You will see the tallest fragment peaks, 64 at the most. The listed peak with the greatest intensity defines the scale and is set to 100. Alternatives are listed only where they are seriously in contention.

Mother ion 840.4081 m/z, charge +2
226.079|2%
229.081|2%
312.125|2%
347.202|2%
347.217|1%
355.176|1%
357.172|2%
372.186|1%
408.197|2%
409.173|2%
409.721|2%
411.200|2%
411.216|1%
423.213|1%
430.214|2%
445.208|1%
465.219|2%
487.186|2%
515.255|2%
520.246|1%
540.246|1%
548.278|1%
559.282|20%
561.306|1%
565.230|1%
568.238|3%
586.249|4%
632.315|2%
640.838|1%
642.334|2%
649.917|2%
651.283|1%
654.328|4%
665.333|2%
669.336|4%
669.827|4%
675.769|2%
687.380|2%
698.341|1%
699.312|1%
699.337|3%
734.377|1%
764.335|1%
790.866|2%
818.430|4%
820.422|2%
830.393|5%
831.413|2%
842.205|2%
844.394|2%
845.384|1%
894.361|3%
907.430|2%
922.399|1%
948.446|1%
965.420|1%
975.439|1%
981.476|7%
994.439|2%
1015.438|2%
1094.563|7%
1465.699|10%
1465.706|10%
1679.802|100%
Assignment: VDGAGGQ(deam)LYMKPDTAR (prob. 0.95)
Mods: deamidation on Q7; Formula: C71H114N20O25S; Theoretical neutral mass: 1678.7985 Da; Error: +1.9 ppm; From protein: Chaperone protein ClpB (clpB, Q9A9T4); Protein positions: 74-89; Stretches of unproven order: G3-A4, G5-Q7, P12-D13, T14-R16
Labelled peaks:
347.20 → y3
408.20 → internal-LYM
445.21 → y4-NH3
559.28 → y5
568.24 → b7-H2O
586.25 → b7
632.32 → y11-NH3 2+
669.34 → y12 2+
687.38 → y6
699.34 → b8
790.87 → y15 2+
818.43 → y7
831.41 → parent-H2O 2+
844.39 → b9-H2O
845.38 → b9-NH3
975.44 → b10-H2O
981.48 → y8
1094.56 → y9
1465.71 → y14
1679.80 → parent

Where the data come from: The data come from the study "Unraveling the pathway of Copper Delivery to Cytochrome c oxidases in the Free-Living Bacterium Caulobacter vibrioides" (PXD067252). The sample derives from Caulobacter vibrioides NA1000. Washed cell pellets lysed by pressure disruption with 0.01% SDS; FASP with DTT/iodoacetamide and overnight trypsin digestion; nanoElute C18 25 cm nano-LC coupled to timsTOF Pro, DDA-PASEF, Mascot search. The sample: strain: NA1000; material: whole cells. Protein digestion was performed with trypsin. The mass spectrometer used for acquisition was timsTOF Pro.